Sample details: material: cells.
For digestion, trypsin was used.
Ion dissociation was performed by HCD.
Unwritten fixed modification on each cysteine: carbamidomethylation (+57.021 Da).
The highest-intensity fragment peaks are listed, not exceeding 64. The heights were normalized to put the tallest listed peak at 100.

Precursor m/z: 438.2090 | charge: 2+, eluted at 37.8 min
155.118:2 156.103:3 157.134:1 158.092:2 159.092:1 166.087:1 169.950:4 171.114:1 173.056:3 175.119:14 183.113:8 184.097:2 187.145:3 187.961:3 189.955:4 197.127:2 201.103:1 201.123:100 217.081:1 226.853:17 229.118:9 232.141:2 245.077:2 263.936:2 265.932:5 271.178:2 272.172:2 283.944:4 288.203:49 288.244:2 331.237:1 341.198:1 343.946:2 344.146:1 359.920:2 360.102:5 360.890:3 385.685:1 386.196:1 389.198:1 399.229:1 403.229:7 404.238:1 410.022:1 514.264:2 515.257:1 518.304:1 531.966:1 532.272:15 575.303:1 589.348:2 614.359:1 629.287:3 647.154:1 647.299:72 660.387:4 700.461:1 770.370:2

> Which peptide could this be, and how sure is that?
* DLDEDIR | 99%

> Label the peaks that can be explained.
201.123: a2; 647.299: y5; 288.203: y2; 532.272: y4; 175.119: y1; 229.118: b2; 403.229: y3; 360.102: internal DED; 629.287: y5-18; 514.264: y4-18; 271.178: y2-17; 245.077: internal DE; 158.092: y1-17; 217.081: internal DE-28; 344.146: b3